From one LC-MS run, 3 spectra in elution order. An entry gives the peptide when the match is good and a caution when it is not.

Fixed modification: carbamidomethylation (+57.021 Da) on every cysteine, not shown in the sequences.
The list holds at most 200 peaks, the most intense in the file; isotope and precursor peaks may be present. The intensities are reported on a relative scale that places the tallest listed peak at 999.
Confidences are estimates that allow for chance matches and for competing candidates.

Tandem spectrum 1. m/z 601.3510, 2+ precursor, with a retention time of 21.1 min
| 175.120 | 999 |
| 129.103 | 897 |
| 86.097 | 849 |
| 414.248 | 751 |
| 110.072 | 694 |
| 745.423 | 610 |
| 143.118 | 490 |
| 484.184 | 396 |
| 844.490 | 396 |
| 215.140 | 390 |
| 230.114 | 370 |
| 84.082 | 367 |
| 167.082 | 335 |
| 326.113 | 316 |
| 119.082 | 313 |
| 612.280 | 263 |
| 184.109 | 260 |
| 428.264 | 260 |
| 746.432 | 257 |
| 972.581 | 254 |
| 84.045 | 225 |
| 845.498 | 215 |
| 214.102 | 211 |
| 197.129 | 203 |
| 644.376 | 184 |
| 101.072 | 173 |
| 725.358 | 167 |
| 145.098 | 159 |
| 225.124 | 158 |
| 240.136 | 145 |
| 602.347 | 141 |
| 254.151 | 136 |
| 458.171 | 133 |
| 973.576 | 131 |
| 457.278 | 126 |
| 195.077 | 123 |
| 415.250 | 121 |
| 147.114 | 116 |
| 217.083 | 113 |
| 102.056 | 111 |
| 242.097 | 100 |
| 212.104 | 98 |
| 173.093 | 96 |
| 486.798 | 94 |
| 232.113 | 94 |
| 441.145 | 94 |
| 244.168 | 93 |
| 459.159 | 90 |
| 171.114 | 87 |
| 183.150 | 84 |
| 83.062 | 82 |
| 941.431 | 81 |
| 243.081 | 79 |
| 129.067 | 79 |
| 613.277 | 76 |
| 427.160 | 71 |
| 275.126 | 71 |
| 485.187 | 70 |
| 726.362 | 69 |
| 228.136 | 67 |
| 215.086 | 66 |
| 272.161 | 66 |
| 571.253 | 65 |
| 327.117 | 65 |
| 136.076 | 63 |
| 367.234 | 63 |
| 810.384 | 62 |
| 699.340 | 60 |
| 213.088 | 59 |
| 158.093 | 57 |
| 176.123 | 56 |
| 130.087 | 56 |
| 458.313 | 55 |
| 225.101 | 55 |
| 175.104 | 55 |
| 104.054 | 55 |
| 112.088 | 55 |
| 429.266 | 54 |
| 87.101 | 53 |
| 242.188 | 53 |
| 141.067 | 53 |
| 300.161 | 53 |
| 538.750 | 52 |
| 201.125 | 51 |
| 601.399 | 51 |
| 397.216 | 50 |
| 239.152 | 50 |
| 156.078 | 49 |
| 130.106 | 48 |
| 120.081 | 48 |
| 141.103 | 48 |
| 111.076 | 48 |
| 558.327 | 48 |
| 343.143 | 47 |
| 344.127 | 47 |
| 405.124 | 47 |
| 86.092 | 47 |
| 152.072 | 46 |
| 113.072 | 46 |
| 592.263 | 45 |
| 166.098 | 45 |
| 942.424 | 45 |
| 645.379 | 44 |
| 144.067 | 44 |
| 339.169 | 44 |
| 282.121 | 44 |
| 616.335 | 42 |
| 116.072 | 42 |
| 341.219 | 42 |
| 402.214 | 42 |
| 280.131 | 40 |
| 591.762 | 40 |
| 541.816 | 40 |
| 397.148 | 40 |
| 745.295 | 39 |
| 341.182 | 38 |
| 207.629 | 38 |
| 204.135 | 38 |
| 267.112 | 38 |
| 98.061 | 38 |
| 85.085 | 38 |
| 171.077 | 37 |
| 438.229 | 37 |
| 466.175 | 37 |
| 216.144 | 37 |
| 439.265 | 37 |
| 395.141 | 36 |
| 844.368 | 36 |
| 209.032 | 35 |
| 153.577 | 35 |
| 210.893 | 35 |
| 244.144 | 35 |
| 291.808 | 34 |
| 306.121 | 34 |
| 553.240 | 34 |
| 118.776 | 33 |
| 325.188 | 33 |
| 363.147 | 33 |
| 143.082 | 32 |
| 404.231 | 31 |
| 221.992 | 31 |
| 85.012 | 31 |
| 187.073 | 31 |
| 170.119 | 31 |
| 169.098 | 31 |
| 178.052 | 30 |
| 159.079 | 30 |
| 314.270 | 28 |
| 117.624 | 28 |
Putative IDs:
  TQKVTGE[Methyl]VAVR, low, 55%
Fragment matches: 175.120 [y1], 745.423 [y7], 844.490 [y8], 230.114 [b2], 84.082 [immonium K-17], 746.432 [y7+i], 972.581 [y9], 84.045 [immonium Q-17], 845.498 [y8+i], 644.376 [y6], 101.072 [immonium Q], 973.576 [y9+i], 457.278 [b4], 212.104 [b2-18], 486.798 [y9^2], 213.088 [b2-17], 158.093 [y1-17], 176.123 [y1+i], 112.088 [immonium R-17], 558.327 [b5], 645.379 [y6+i], 541.816 [y10-18^2], 341.182 [b3-17], 85.085 [immonium K-17+i], 439.265 [b4-18]

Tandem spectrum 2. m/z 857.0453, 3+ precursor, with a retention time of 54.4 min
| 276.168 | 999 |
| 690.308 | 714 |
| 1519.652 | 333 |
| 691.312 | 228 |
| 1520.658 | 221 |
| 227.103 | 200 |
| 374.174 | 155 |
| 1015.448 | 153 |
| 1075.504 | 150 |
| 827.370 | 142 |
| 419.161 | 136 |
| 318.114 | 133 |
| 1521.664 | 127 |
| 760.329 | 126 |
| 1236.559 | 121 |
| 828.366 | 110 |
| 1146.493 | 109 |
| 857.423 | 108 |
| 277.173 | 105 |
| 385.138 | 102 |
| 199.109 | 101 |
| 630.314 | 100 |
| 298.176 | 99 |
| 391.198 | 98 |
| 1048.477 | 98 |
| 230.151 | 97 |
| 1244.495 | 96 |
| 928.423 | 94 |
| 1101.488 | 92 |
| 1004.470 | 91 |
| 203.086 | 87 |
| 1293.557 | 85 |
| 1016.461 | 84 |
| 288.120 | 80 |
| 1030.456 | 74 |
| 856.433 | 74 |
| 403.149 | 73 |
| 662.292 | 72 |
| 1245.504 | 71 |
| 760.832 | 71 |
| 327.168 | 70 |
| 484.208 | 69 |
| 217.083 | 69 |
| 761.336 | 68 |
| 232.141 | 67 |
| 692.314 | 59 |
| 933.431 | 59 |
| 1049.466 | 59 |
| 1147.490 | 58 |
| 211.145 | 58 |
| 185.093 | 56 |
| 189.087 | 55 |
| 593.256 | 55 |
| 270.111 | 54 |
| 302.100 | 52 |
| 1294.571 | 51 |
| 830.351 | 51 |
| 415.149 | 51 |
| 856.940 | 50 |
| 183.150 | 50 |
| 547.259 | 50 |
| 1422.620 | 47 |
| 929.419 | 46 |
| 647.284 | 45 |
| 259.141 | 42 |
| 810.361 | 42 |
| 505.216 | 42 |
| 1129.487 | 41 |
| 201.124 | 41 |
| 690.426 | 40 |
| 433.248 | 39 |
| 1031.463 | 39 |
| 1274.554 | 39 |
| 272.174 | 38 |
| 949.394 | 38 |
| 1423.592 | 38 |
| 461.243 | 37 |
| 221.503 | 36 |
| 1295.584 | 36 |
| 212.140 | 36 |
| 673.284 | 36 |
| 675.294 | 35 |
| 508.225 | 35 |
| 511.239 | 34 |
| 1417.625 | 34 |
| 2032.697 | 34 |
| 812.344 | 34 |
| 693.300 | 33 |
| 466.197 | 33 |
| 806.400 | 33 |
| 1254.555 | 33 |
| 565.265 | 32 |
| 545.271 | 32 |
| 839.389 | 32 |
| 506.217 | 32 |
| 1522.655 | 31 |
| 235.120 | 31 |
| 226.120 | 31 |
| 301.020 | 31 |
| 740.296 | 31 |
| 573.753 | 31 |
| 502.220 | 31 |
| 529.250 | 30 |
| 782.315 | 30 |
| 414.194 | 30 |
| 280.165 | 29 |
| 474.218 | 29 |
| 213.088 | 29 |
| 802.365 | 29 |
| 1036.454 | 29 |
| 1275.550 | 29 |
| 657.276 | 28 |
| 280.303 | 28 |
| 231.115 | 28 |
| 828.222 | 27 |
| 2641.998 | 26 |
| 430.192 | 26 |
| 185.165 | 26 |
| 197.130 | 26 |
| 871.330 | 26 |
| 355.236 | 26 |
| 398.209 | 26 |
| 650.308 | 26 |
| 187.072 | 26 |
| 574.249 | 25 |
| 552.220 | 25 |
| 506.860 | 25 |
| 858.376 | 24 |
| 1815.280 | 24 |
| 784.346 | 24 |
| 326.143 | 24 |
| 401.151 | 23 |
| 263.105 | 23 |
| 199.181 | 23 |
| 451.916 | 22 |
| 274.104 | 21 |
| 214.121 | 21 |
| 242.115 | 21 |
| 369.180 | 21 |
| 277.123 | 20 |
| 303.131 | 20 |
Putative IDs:
  MADTKN[Deamidated]GETVPEFMSTHPSDDTR via the M+2 peak, fairly high, 90%
Fragment matches: 276.168 [y2], 690.308 [y6], 1519.652 [y13], 691.312 [y6+i], 1520.658 [y13+i], 227.103 [PE internal], 374.174 [y3-17], 1015.448 [y9], 827.370 [y7], 419.161 [b4], 318.114 [b3], 1521.664 [y13+2i], 760.329 [y13^2], 1146.493 [y10], 277.173 [y2+i], 199.109 [PE-28 internal], 298.176 [TVP internal], 391.198 [y3], 1048.477 [b10], 230.151 [TK internal], 928.423 [y8], 203.086 [b2], 1293.557 [y11], 288.120 [y5-18^2], 1030.456 [b10-18], 403.149 [N[Deamidated]GET internal], 662.292 [b6], 760.832 [y13^2+i], 217.083 [DT internal], 761.336 [y13^2+2i], 692.314 [y6+2i], 1147.490 [y10+i], 185.093 [PS internal], 189.087 [ST internal], 593.256 [y5], 302.100 [N[Deamidated]GE internal], 1294.571 [y11+i], 830.351 [b8-18], 415.149 [PSDD internal], 547.259 [b5], 1422.620 [y12], 929.419 [y8+i], 647.284 [y11^2], 259.141 [y2-17], 505.216 [PEFM internal], 201.124 [TV internal], 1031.463 [b10-18+i], 1274.554 [b12], 949.394 [b9], 1295.584 [y11+2i], 212.140 [TK-18 internal], 673.284 [y6-17], 508.225 [y9^2], 466.197 [b9-18^2], 506.217 [PEFM internal+i], 1522.655 [y13+3i], 235.120 [HP internal], 573.753 [y10^2], 529.250 [b5-18], 414.194 [y7^2], 280.165 [TVP-18 internal], 1275.550 [b12+i], 197.130 [VP internal], 187.072 [AD internal], 401.151 [b4-18]

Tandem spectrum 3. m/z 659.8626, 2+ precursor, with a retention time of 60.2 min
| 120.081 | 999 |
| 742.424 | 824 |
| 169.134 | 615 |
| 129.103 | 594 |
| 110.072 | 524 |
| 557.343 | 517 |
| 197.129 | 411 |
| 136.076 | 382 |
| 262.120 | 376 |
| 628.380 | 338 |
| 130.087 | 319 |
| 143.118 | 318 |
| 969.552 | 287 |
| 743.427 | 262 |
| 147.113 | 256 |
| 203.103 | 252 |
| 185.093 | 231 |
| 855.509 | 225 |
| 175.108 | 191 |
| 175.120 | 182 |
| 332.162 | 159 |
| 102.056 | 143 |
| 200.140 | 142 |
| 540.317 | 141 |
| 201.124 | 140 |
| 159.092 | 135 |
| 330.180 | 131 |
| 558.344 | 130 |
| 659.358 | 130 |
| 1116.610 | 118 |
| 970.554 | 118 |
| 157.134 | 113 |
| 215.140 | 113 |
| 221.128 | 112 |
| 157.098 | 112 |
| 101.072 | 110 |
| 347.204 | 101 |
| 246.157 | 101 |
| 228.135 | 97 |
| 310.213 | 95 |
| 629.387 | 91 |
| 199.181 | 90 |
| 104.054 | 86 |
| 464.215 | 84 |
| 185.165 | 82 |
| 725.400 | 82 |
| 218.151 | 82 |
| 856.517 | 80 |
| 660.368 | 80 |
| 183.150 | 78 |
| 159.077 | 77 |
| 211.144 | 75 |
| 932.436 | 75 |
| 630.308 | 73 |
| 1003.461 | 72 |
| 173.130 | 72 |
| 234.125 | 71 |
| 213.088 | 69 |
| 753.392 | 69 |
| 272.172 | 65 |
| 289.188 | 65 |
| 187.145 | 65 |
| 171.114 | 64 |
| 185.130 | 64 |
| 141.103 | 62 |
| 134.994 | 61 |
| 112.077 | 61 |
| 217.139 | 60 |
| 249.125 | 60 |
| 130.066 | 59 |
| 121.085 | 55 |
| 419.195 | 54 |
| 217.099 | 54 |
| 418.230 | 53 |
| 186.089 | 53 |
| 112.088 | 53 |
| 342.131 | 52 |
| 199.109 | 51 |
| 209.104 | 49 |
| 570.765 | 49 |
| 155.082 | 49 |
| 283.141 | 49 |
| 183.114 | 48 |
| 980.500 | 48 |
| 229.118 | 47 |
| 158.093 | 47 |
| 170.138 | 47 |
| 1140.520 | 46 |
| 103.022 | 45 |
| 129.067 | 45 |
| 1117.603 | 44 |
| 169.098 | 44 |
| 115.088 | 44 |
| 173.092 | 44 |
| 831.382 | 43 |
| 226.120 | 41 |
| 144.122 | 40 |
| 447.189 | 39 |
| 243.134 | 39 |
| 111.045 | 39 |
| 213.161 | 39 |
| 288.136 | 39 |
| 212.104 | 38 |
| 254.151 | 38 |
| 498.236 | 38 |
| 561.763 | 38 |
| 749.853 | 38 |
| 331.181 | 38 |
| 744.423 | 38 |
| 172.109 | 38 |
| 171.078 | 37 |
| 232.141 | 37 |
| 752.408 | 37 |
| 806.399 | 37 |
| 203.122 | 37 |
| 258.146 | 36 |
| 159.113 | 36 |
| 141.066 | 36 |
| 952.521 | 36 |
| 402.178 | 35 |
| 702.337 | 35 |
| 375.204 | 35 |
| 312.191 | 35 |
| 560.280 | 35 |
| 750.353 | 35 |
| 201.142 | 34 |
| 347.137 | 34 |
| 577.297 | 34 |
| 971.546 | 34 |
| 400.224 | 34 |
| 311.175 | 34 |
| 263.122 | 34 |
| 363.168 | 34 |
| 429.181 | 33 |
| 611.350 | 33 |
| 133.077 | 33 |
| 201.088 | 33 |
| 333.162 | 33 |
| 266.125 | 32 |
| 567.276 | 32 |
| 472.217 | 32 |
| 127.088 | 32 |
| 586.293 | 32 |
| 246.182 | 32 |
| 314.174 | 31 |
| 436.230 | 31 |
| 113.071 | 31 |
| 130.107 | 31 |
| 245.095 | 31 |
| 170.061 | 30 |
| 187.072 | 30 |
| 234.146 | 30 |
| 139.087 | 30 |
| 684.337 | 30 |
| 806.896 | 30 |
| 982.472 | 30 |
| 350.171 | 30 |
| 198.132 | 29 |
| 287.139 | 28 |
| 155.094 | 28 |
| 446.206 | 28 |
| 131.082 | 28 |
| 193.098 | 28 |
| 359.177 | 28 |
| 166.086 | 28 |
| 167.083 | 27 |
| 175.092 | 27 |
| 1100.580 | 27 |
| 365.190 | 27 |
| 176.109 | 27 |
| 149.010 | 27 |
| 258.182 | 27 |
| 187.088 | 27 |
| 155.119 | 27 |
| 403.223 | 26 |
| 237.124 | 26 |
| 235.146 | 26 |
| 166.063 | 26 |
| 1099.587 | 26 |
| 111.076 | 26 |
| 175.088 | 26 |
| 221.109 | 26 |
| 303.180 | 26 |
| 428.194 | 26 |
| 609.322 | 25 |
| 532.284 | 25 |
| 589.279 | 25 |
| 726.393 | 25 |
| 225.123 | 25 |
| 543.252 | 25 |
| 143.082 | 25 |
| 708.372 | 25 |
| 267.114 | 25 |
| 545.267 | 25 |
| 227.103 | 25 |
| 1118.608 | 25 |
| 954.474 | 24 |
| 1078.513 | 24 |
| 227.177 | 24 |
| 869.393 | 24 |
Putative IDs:
  TTFNINAPITGR[Methyl], low, 40%
Fragment matches: 120.081 [immonium F], 742.424 [y7], 557.343 [y5], 628.380 [y6], 969.552 [y9], 743.427 [y7+i], 203.103 [b2], 185.093 [b2-18], 855.509 [y8], 175.108 [a2], 332.162 [b3-18], 540.317 [y5-17], 330.180 [y3-17], 558.344 [y5+i], 970.554 [y9+i], 347.204 [y3], 246.157 [y2], 629.387 [y6+i], 464.215 [b4], 725.400 [y7-17], 856.517 [y8+i], 121.085 [immonium F+i], 283.141 [NAP internal], 447.189 [b4-17], 331.181 [y3-17+i], 172.109 [y1-17], 952.521 [y9-17], 375.204 [FNI internal], 312.191 [PIT internal], 577.297 [b5], 363.168 [TFN internal], 611.350 [y6-17], 333.162 [b3-18+i], 350.171 [b3], 446.206 [b4-18], 1099.587 [y10-17]

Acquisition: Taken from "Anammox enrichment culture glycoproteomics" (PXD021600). The study's record names Candidatus Kuenenia stuttgartensis and Candidatus Brocadia sapporoensis. Bead-beating lysis, TCA precipitation, reduction/alkylation, trypsin digestion, HLB desalting, optional ZIC glycopeptide enrichment or in-gel digestion; nanoLC C18 on Q Exactive Plus, DDA top10 (MS2 17K or 140K resolution). The sample: material: enrichment culture biomass. Proteolytic enzyme: trypsin. Spectra were acquired by HCD fragmentation.